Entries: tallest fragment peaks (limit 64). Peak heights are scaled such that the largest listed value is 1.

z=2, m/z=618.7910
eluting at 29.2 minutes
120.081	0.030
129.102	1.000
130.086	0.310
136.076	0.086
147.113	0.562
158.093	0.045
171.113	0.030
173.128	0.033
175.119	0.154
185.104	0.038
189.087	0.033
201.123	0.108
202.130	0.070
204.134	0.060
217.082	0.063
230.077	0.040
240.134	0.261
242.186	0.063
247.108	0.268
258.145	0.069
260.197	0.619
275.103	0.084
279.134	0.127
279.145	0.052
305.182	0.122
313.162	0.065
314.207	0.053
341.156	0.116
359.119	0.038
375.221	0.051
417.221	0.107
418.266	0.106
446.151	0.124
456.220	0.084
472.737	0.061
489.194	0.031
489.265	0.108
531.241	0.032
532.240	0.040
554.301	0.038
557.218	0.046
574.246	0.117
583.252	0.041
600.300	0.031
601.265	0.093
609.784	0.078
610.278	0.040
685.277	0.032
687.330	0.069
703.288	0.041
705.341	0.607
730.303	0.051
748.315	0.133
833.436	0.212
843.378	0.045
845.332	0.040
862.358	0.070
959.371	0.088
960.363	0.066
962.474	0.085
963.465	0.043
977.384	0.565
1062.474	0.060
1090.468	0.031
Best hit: (-17.03)-QYEKSENDLK
Match confidence: 0.99
Runners-up: nothing close
Modifications: cyclisation to pyroglutamate on the N-terminus; Chemical formula: C53H81N13O21; Calculated monoisotopic mass: 1235.5670 Da; Explained intensity: 79%; Bonds covered: 7 of 9; Protein match: 26S proteasome regulatory subunit 10B (PSMC6, P62333); Protein positions: 39-48; Protein's organism: Homo sapiens; Measured neutral mass: 1235.567 Da; Order taken from the database: Q1-Y2, S5-E6
Peaks accounted for:
- y1-H2O, 129.10
- y2, 260.20
- y6, 705.34
- b8, 977.38
- y1, 147.11
- y1-NH3, 130.09
- a2, 247.11
- EK-H2O internal, 240.13
- y7, 833.44
- b6, 748.32
- SEND internal, 446.15
- y4, 489.27
- y7^2+, 417.22
- b5-H2O, 601.27
- b8-H2O, 959.37
- imm. Y, 136.08
- y8, 962.47
- b2, 275.10
- precursor-H2O^2+, 609.78
- b7, 862.36
- EK internal, 258.15
- y6-H2O, 687.33
- b8-NH3, 960.36
- SE internal, 217.08
- y2-H2O, 242.19
- y8-H2O^2+, 472.74
- a9, 1062.47
- y3, 375.22
- b6-H2O, 730.30
- b7-NH3, 845.33
- precursor-NH3^2+, 610.28
- b4, 532.24
- ND internal, 230.08
- END internal, 359.12
- SE-CO internal, 189.09
- b8^2+, 489.19
- y5-H2O, 600.30
- b9, 1090.47

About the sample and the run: The analysed material came from Homo sapiens. Sample details: clinical group: histologically normal; time: fetal; material: gut; extract: basic reversed-phase peptide fractionation; method: basic reversed-phase fractionation, LTQ Orbitrap Elite; fraction: 05. The digestion used trypsin. How were the ions fragmented? By HCD.